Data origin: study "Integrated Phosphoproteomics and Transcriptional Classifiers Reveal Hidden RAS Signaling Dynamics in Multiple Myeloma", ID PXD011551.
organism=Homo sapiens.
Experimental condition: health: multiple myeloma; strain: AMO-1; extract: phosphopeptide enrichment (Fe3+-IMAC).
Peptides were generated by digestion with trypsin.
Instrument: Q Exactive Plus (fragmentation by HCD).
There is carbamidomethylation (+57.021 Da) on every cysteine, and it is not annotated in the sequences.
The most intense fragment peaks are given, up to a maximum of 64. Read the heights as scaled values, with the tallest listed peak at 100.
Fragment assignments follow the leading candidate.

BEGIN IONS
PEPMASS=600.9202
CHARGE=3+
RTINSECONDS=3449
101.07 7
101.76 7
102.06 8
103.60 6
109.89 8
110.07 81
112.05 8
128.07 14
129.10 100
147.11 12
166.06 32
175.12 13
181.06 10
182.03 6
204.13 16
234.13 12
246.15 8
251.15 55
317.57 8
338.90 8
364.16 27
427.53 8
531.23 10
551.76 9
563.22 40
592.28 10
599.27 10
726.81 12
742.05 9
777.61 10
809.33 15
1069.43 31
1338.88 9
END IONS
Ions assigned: E immonium at 102.06 | H immonium at 110.07 | y1-H2O at 129.10 | y1 at 147.11 | y2 at 204.13 | b2 at 251.15 | y3 at 364.16 | y14^3 at 563.22 | y5 at 592.28 | y10^2 at 599.27 | y13-H3PO4^2 at 726.81 | y7 at 809.33 | y9 at 1069.43
Candidate sequences:
  IHS[Phospho]GEKPYGCVECGK | 99%
Chemical formula: C72H114N21O27PS2; Matched intensity: 68%; Backbone bonds with an ion: 9 of 14; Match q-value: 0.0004; Protein: Zinc finger protein 24 (ZNF24, P17028); Organism: Homo sapiens